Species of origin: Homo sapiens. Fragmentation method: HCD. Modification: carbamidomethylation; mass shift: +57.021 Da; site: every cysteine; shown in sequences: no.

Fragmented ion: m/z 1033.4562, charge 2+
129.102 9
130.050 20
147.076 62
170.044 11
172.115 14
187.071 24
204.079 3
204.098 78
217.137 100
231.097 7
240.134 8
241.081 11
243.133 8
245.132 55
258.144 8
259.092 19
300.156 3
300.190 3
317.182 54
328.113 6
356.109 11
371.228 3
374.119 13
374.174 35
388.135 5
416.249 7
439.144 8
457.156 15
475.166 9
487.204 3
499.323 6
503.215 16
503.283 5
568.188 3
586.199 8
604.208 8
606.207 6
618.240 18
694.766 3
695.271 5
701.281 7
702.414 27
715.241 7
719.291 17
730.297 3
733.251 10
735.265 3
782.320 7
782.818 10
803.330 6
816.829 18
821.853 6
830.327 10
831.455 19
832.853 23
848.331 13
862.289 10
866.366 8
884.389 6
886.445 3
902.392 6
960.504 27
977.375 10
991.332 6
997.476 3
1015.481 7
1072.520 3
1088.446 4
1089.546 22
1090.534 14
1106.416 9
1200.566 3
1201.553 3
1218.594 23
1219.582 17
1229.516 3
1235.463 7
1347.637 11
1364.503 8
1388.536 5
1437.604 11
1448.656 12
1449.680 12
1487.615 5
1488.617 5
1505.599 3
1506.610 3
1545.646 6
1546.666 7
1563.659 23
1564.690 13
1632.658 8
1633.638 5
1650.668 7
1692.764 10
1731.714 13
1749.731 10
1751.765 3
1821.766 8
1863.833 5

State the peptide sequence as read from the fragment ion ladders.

At charge 2+, a precursor m/z of 1033.4562 gives a neutral mass of 2064.898 Da.

Reading from the C-terminal end, the y series starts at water plus a proton (19.018):
y1 147.076: +128.058 = Q
y2 204.098: +57.022 = G
y3 317.182: +113.084 = L/I
y4 416.249: +99.067 = V
y5 503.283: +87.034 = S
y7 702.414: +199.131 = tentatively A + K, order unknown
y8 831.455: +129.041 = E
y9 960.504: +129.049 = E
y10 1089.546: +129.042 = E
y11 1218.594: +129.048 = E
y12 1347.637: +129.043 = E
y 1692.764: +345.127 = residues left unassigned
MH+ - last y ion: 373.14 = residues left unassigned

b series (read from the N-terminus; start 1.007, a proton):
b2 245.132: +244.125 = tentatively F + P, or L/I + M, order unknown
b3 374.174: +129.042 = E
b4 503.215: +129.041 = E
b5 618.240: +115.025 = D
b6 719.291: +101.051 = T
b7 848.331: +129.040 = E
b8 977.375: +129.044 = E
b9 1106.416: +129.041 = E
b10 1235.463: +129.047 = E
b11 1364.503: +129.040 = E
b 1650.668: +286.165 = residues left unassigned
b 1749.731: +99.063 = V
MH+ less water exceeds the last b ion by 298.16, corresponding to residues left unassigned

Partial sequence: [244.125]EEDTEEEEE[199.131]SVLGQ. Mass does not tell L from I, so L stands for either.

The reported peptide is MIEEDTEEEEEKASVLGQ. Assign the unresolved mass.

244.125 = MI (calculated 244.125)
199.131 = KA (calculated 199.132)
Whole peptide: calculated 2064.905 Da, measured 2064.898.

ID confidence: very strong
Matched peaks: 147.076 is y1; 204.098 is y2; 317.182 is y3; 416.249 is y4; 503.283 is y5; 702.414 is y7; 831.455 is y8; 960.504 is y9; 1089.546 is y10; 1218.594 is y11; 1347.637 is y12; 1448.656 is y13; 1692.764 is y15; 1821.766 is y16; 245.132 is b2; 374.174 is b3; 503.215 is b4; 618.240 is b5; 719.291 is b6; 848.331 is b7; 977.375 is b8; 1106.416 is b9; 1235.463 is b10; 1364.503 is b11; 782.320 is b13++; 1650.668 is b14; 1749.731 is b15; 130.050 is y1-NH3; 187.071 is y2-NH3; 300.156 is y3-NH3; 1072.520 is y10-NH3; 1200.566 is y11-H2O; 1201.553 is y11-NH3; 1546.666 is y14-NH3; 902.392 is y16-H2O++; 701.281 is b6-H2O; 830.327 is b7-H2O; 1632.658 is b14-H2O; 1633.638 is b14-NH3; 816.829 is b14-H2O++; 1731.714 is b15-H2O; 866.366 is b15-H2O++; 217.137 is a2; 231.097 is TE internal; 240.134 is EK-H2O internal; 241.081 is EE-H2O internal; 243.133 is IE internal; 258.144 is EK internal; 259.092 is EE internal; 300.190 is SVL internal; 356.109 is EED-H2O internal; 371.228 is ASVL internal; 374.119 is EED internal; 388.135 is EEE internal; 475.166 is EEDT internal; 487.204 is IEED internal; 782.818 is b13++ isotope